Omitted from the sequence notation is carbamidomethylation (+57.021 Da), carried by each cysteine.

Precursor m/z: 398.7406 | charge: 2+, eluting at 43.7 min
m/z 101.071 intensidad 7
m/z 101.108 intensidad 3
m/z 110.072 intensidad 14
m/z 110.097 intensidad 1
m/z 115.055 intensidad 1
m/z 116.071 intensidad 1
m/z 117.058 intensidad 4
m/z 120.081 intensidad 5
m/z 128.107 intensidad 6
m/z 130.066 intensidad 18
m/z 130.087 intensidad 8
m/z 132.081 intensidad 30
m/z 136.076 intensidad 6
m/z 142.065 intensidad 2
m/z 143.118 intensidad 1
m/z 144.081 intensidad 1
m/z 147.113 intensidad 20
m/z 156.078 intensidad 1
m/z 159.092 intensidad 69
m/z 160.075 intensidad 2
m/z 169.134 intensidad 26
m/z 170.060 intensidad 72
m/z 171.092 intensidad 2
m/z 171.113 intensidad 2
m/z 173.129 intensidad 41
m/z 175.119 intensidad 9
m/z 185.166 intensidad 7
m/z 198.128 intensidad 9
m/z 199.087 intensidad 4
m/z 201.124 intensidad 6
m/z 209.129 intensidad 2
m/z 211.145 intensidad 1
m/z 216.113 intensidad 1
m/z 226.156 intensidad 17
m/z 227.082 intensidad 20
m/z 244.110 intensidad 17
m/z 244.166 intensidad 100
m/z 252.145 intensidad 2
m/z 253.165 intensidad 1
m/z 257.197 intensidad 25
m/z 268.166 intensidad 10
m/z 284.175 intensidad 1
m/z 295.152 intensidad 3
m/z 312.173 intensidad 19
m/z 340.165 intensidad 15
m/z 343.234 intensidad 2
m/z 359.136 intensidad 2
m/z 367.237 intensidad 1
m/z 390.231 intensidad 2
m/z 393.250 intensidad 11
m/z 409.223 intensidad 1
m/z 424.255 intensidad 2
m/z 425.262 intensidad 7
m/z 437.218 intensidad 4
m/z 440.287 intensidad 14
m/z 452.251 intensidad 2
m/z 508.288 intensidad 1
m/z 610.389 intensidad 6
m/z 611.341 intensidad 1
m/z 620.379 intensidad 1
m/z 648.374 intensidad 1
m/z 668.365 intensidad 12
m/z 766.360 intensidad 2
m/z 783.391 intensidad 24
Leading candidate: WGIPVPK
Probability: 0.99
Modifications: none | Chemical formula: C40H61N9O8 | Precursor mass error: +2.9 ppm | Explained intensity: 38% | Cleavages seen: 6 of 6 | Order not fixed by the main ion series: none
Matched peaks:
- y1, 147.113
- y2, 244.166
- y3, 343.234
- y4, 440.287
- y6, 610.389
- b2, 244.110
- y1-NH3, 130.087
- y2-H2O, 226.156
- a2, 216.113
- internal GIP, 268.166
- internal GIPV, 367.237
- K immonium, 101.108
- W immonium, 159.092

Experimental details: Experimental condition: organism: Treponema pedis; material: cell pellet. The enzyme used for digestion was trypsin. The experiment used Q Exactive as its mass spectrometer.